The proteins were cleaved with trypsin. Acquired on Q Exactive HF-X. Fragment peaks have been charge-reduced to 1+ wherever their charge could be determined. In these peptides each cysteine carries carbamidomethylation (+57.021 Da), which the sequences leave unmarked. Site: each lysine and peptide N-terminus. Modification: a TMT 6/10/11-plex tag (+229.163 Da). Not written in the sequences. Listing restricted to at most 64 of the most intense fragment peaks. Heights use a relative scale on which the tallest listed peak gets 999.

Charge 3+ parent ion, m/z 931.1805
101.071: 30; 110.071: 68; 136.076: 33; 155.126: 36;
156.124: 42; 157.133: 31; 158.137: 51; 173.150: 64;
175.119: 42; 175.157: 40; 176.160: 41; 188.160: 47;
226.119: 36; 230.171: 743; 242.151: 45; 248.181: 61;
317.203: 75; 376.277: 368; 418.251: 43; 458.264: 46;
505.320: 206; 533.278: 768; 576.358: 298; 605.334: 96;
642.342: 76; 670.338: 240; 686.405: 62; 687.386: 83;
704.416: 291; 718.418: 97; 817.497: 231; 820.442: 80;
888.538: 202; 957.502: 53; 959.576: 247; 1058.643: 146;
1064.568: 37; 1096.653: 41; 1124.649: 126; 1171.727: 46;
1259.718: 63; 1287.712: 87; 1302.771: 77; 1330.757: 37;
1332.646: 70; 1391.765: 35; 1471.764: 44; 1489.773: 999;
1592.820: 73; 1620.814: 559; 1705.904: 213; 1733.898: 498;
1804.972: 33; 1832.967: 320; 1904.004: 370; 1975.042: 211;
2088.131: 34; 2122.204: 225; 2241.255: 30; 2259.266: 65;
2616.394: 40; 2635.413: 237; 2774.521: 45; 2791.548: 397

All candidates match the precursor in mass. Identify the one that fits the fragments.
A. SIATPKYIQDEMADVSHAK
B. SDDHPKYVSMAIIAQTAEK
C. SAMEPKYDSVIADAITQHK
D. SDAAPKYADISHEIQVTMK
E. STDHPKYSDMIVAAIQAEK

Candidate E. b and y ions matched in the spectrum: 2 for A, 5 for B, 2 for C, 3 for D and 25 for E.

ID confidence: high
What each peak is:
101.07,Imm-Q
110.07,Imm-H
136.08,Imm-Y
230.17,tag ion
242.15,internal-IQ
317.20,b1
376.28,y1
418.25,b2
505.32,y2
533.28,b3
576.36,y3
642.34,a4
670.34,b4
686.41,y4-H2O
687.39,y4-NH3
704.42,y4
817.50,y5
820.44,internal-PKYSD
888.54,y6
959.58,y7
1058.64,y8
1096.65,a6
1124.65,b6
1171.73,y9
1259.72,a7
1287.71,b7
1302.77,y10
1471.76,b9-H2O
1489.77,b9
1592.82,a10
1620.81,b10
1705.90,a11
1733.90,b11
1804.97,a12
1832.97,b12
1904.00,b13
1975.04,b14
2088.13,b15
2122.20,y15
2241.26,y16-H2O
2259.27,y16
2791.55,p